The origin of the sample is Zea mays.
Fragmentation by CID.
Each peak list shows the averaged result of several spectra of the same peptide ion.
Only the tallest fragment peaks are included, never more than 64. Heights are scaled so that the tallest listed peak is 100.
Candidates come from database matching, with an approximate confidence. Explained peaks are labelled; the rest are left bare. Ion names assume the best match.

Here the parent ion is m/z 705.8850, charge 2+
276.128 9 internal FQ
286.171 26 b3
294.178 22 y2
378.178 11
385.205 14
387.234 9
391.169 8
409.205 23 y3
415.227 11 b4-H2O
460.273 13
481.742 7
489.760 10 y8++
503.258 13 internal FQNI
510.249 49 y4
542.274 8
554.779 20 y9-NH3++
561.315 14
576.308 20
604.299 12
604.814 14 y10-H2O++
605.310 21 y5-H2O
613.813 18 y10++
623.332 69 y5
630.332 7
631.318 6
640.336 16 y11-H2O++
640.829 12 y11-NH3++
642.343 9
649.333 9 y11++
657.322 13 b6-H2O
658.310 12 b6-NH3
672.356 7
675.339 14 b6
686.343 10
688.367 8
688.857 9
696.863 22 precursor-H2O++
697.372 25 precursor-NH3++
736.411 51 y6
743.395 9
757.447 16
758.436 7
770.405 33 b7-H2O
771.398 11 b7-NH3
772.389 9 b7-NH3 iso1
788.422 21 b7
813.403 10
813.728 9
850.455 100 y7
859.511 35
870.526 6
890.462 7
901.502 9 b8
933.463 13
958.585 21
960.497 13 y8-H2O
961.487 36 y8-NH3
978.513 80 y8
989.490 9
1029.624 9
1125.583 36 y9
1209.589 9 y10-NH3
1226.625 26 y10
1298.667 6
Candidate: LATFQNILTDFK
Match confidence: 99%
Next best: none close
Mods: none; Molecular formula: C66H103N15O19; Monoisotopic mass: 1409.7555 Da; Matched intensity: 72%; Bond coverage: 10 of 11; Residues the ladder does not order: F11-K12